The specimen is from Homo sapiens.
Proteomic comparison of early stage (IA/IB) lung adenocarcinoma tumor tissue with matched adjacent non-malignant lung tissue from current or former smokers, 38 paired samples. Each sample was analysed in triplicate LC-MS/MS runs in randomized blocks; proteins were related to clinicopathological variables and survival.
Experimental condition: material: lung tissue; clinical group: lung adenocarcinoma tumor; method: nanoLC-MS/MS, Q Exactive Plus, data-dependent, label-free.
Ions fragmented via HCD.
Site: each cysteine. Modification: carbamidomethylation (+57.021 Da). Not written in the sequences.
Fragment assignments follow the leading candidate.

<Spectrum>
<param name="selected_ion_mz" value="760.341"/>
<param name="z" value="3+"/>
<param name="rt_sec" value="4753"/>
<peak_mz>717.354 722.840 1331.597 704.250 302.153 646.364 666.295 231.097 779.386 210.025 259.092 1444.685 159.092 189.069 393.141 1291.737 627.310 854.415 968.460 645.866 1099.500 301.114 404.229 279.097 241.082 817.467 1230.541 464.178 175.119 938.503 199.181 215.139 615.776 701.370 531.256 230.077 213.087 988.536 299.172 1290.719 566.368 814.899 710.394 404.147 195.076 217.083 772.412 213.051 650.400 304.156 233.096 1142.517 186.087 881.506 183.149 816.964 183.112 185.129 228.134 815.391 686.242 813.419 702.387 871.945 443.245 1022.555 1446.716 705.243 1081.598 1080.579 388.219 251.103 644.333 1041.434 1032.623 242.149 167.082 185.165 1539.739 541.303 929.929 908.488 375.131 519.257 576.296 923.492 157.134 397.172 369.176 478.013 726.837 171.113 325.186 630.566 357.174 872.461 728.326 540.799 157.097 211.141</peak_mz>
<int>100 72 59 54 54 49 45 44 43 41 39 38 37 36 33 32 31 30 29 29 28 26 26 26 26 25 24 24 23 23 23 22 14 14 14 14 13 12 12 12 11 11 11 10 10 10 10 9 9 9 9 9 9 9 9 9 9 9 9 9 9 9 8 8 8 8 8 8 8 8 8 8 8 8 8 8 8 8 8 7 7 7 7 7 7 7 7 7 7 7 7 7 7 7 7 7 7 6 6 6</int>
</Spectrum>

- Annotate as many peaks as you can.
  717.354: y6 | 722.840: y12++ | 1331.597: y11 | 704.250: b6-H2O | 666.295: y11++ | 231.097: a2 | 779.386: y13++ | 259.092: b2 | 1444.685: y12 | 159.092: imm(W) | 393.141: int. YDN | 854.415: y7 | 968.460: y8 | 1099.500: y9 | 301.114: int. DNA | 404.229: y3 | 279.097: int. YD | 241.082: b2-H2O | 1230.541: y10 | 464.178: int. YDNA | 215.139: int. IT | 615.776: y10++ | 230.077: int. DN | 299.172: int. NAI | 814.899: y14++ | 404.147: b3-H2O | 217.083: int. TD | 233.096: int. TM | 186.087: int. NA | 185.129: int. AI | 705.243: b6-NH3 | 251.103: int. YD-CO | 1539.739: y13-H2O | 519.257: y4 | 157.134: int. AI-CO

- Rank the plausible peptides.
  EEYDNAIITMMNHPTDAWK
P(correct): 99%